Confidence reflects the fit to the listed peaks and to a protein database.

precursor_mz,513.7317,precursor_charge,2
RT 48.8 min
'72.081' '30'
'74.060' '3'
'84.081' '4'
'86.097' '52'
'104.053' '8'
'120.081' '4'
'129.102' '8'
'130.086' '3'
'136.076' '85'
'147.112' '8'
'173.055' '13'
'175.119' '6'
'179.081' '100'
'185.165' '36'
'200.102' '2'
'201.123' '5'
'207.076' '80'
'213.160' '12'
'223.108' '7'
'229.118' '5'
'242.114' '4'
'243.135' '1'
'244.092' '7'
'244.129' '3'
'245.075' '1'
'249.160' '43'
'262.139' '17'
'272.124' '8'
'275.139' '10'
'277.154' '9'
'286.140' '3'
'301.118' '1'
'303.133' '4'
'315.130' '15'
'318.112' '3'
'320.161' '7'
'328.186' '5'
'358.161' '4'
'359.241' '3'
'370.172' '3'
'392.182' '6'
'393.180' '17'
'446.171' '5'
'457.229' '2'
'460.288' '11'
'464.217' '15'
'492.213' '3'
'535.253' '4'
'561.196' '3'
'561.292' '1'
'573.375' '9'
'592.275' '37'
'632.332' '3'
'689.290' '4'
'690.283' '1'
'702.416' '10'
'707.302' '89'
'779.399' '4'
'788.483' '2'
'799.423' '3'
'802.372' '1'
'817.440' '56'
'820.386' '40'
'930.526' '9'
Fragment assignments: y1 147.11, y2 262.14, y3 393.18, y4 464.22, y5 535.25, y6 592.28, y7 707.30, y8 820.39, b1 207.08, b2 320.16, b4 492.21, y1-H2O 129.10, y1-NH3 130.09, y2-H2O 244.13, y7-H2O 689.29, y8-H2O 802.37, a1 179.08, int DG 173.06, int GAA 200.10, int LD-CO 201.12, int LD 229.12, int DGA 244.09, int LDG 286.14, int DGAA 315.13, int AMD 318.11, imm K-NH3 84.08, imm L/I 86.10, imm M 104.05, imm Y 136.08
Potential peptides:
1. (carb)-YLDGAAMDK [85%]
2. other [15%]
Share of listed intensity explained: 66% | Bonds covered: 8 of 8 | Stretches of unproven order: none

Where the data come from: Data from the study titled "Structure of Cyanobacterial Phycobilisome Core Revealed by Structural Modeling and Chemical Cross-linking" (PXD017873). The sample was taken from Synechocystis sp. PCC 6803 substr. GT-S. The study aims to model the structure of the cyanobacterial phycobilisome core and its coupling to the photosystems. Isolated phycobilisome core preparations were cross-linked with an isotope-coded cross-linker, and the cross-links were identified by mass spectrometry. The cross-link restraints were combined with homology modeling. Sample conditions: treatment: BS3 chemical cross-linking. Proteins were cut into peptides with trypsin. Tandem mass spectra were obtained on Q Exactive HF.